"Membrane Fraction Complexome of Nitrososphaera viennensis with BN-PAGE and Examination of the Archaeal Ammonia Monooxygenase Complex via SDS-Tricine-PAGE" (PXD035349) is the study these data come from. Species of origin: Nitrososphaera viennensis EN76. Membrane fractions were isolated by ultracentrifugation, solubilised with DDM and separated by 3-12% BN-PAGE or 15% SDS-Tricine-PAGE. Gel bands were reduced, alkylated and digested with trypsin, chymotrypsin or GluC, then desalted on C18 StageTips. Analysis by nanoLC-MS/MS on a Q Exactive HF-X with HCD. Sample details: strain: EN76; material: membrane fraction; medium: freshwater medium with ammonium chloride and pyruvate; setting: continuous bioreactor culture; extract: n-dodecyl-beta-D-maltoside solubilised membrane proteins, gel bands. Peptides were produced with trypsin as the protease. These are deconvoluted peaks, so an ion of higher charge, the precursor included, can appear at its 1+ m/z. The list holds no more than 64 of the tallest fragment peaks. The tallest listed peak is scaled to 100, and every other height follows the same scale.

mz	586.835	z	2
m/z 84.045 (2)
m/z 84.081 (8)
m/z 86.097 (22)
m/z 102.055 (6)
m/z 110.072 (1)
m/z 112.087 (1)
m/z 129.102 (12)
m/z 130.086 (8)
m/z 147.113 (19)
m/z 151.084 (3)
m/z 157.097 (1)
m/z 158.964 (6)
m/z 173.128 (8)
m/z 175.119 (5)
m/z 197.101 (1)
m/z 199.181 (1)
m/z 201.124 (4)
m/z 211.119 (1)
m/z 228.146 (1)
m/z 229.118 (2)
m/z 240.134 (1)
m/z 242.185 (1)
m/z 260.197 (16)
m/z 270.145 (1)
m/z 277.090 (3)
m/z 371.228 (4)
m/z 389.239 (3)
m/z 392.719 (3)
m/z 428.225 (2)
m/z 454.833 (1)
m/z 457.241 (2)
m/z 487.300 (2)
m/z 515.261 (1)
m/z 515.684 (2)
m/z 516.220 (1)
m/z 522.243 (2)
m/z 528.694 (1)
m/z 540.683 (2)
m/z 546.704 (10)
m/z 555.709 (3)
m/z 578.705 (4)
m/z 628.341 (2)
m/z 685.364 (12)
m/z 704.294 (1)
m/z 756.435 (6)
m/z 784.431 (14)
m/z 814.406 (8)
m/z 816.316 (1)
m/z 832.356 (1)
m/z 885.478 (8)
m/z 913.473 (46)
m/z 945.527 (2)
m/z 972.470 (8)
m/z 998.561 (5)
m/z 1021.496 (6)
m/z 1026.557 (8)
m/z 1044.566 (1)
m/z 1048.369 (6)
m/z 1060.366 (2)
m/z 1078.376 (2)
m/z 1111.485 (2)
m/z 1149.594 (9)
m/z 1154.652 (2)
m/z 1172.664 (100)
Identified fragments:
y1: 147.113
y2: 260.197
y3: 389.239
y9: 945.527
b2: 228.146
b4: 428.225
b5: 515.261
b6: 628.341
b7: 685.364
b8: 784.431
b8^2+: 392.719
b9: 913.473
b9^2+: 457.241
b10: 1026.557
y1-H2O: 129.102
y1-NH3: 130.086
y2-H2O: 242.185
y3-H2O: 371.228
b2-NH3: 211.119
a8: 756.435
a9: 885.478
a10: 998.561
parent: 1172.664
immonium E-H2O: 84.045
immonium K-NH3: 84.081
immonium L/I: 86.097
immonium E: 102.055
immonium R-NH3: 112.087
Best match: ARAESLGVELK 99%
Formula: C50H89N15O17
Monoisotopic mass: 1171.6561 Da
Share of listed intensity explained: 73%
Backbone bonds with an ion: 8 of 10
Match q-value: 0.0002
From protein: CDP-diacylglycerol--glycerol-3-phosphate 3-phosphatidyltransferase (pgsA, A0A060HMF5)
Order not fixed by the main ion series: A1-R2, A3-E4